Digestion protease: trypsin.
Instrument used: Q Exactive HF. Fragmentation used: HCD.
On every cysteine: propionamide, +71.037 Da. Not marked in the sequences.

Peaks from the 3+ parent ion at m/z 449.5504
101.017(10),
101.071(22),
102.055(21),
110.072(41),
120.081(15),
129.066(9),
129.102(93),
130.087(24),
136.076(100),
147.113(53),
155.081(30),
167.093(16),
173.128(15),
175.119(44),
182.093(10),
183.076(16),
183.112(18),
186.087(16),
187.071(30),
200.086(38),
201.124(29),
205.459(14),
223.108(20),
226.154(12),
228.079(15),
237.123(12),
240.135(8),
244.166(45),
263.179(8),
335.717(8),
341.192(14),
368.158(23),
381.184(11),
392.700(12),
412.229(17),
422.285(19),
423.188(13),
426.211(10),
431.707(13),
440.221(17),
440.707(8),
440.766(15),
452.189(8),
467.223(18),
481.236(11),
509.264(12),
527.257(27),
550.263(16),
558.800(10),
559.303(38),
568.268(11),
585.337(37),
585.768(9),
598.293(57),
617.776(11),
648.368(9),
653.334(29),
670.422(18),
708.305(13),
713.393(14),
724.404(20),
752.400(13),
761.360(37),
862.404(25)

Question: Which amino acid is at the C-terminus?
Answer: Glycine (G).

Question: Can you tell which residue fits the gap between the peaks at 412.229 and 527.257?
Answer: Delta = 115.028; match: aspartate (D) (residue mass 115.027).

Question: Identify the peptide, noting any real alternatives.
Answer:
* QAGEVTYADAHKG (confident, 99%)

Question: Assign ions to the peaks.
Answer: 101.071: a1; 102.055: immonium E; 110.072: immonium H; 136.076: immonium Y; 182.093: b2-H2O; 183.076: b2-NH3; 341.192: y3; 368.158: b4-H2O; 381.184: y7^2+; 412.229: y4; 423.188: y8-NH3^2+; 431.707: y8^2+; 467.223: b5-H2O; 481.236: y9^2+; 527.257: y5; 568.268: b6-H2O; 598.293: y6; 761.360: y7; 862.404: y8

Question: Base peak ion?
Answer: The peak at m/z 136.076 is assigned to immonium Y, which represents the immonium ion of tyrosine.